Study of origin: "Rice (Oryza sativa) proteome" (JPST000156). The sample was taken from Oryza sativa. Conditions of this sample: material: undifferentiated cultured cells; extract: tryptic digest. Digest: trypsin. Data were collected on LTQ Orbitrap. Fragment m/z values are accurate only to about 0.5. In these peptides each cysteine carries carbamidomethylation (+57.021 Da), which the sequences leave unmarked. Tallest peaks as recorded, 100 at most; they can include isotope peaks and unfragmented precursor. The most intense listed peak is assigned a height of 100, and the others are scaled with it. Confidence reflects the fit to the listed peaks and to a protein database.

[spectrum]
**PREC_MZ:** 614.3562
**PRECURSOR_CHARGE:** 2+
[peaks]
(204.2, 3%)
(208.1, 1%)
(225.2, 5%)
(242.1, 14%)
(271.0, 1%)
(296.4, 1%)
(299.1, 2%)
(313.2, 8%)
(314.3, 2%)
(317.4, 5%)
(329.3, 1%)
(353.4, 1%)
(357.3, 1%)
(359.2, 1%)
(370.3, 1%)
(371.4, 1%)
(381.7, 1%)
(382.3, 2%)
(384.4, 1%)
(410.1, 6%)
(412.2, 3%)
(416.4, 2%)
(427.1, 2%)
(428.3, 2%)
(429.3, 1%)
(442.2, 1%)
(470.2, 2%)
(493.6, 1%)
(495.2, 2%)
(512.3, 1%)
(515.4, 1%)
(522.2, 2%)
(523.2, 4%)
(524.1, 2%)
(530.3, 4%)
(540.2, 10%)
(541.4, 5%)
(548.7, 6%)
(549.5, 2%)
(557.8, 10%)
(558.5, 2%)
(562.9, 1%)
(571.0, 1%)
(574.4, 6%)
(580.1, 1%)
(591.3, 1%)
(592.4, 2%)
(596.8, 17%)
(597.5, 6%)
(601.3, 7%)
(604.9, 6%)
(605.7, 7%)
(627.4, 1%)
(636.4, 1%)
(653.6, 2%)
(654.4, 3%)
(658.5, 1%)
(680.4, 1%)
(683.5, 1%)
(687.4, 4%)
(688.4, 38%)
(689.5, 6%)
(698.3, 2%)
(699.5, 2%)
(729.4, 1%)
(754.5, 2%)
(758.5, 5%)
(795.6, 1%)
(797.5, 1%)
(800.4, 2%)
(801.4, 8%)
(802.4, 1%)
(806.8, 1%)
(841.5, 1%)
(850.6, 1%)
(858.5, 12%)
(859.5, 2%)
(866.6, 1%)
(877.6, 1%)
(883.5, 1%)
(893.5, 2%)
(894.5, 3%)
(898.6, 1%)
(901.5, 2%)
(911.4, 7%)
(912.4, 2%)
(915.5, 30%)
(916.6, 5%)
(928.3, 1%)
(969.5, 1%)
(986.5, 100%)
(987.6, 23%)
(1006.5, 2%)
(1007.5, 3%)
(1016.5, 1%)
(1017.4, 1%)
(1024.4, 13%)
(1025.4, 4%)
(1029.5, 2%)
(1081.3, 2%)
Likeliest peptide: LQAGGISANVIGK
Est. probability: 99%
Modified residues: none
Formula: C53H94N16O17
Calculated mass: 1226.6983 Da
Share of listed intensity explained: 70%
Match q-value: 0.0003
Protein match: phosphoribosylformylglycinamidine synthase (Os05g0104650, B9FM04)
Organism: Oryza sativa
Neutral mass: 1226.698 Da
Residues the ladder does not order: N9-V10, G12-K13
Ion assignments:
ion	m/z
y2	204.2
b2-NH3	225.2
b2	242.1
y3-H2O	299.1
b3	313.2
b5-NH3	410.1
b6-H2O	522.2
b6-NH3	523.2
y5	530.3
b6	540.2
b6 isotope	541.4
y12++	557.8
y6	601.3
y7	688.4
y7 isotope	689.5
b8	698.3
y8	801.4
y8 isotope	802.4
y9	858.5
y9 isotope	859.5
b10-NH3	894.5
b10	911.4
b10 isotope	912.4
y10	915.5
y10 isotope	916.6
y11	986.5
y11 isotope	987.6
b11-NH3	1007.5
b11	1024.4
b11 isotope	1025.4